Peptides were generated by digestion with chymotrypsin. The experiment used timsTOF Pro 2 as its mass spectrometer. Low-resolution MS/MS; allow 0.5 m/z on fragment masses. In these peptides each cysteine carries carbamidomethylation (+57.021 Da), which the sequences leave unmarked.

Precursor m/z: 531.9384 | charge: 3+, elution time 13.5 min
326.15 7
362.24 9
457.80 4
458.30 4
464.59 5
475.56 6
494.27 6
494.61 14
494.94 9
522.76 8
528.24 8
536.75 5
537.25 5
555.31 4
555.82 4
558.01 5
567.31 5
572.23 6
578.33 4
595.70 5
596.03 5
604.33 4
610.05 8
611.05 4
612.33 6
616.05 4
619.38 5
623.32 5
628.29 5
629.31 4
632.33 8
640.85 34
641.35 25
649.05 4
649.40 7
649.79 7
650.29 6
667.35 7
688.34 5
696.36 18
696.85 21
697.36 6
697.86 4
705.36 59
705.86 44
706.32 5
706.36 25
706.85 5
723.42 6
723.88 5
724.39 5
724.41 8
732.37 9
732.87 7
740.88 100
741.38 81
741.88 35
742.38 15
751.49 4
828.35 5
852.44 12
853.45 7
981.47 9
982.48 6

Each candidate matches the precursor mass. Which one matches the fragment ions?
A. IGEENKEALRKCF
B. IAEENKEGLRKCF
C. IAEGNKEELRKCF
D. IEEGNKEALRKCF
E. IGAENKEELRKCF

Best fit: C
Matching b and y ions: 5 for A, 7 for B, 12 for C, 5 for D and 10 for E.

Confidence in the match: 99%
Fragment annotation: 326.15 y2 | 362.24 y5^2 | 494.61 y12^3 | 555.31 y8^2 | 612.33 y9^2 | 640.85 y10^2 | 696.36 y11-18^2 | 705.36 y11^2 or y5-18 | 723.42 y5 | 740.88 y12^2 | 852.44 y6 | 981.47 y7 | 982.48 y7 isotope